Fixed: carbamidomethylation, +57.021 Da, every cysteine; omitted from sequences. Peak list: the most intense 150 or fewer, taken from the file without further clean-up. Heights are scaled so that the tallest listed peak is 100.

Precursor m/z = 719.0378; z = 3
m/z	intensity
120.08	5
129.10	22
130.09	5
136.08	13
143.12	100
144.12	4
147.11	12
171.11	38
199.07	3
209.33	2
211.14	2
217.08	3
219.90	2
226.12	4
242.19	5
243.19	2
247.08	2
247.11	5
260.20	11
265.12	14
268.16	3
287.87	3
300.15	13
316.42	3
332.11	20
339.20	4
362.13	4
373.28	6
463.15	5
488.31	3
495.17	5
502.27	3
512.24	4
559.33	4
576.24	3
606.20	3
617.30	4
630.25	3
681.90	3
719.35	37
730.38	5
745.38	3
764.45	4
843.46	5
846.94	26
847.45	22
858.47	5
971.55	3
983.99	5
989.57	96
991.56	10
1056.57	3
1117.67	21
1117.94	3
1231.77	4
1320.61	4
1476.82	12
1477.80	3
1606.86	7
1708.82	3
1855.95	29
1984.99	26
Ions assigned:
a2	143.12
y8	989.57
b2	171.11
y15	1855.95
y14++	846.94
y16	1984.99
y1-H2O	129.10
y14++ M+1	847.45
y9	1117.67
int SED	332.11
b3	300.15
imm. Y	136.08
y1	147.11
y12	1476.82
y2	260.20
y3	373.28
y16-H2O++	983.99
y2-H2O	242.19
y1-NH3	130.09
int YSED	495.17
int SEDM	463.15
a2 M+1	144.12
y9++	559.33
int PQL	339.20
y6	764.45
int PQ	226.12
int PQLY	502.27
int SE	217.08
y4	488.31
y8-H2O	971.55
int SE-H2O	199.07
Call: GIEYSEDMLKPQLYDLIK
Confidence: 99%
Modified residues: none; Formula: C98H155N21O31S; Calculated mass: 2154.0919 Da; Bond coverage: 11 of 17; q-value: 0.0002; Source protein: Uncharacterized protein LOC113504920 (LOC113504920, A0A7E5WSF7); Residues: 298-315; Organism: Trichoplusia ni; Neutral mass: 2154.092 Da

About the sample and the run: Species in the dataset: Spodoptera frugiperda and Trichoplusia ni. Experimental condition: strain: High Five; material: cells; extract: tryptic peptides, high pH reversed-phase prefractionated; method: MaxQuant Andromeda peak list, HCD FTMS. The sample was digested using trypsin. The software merged each recognised isotope cluster into one peak at charge 1.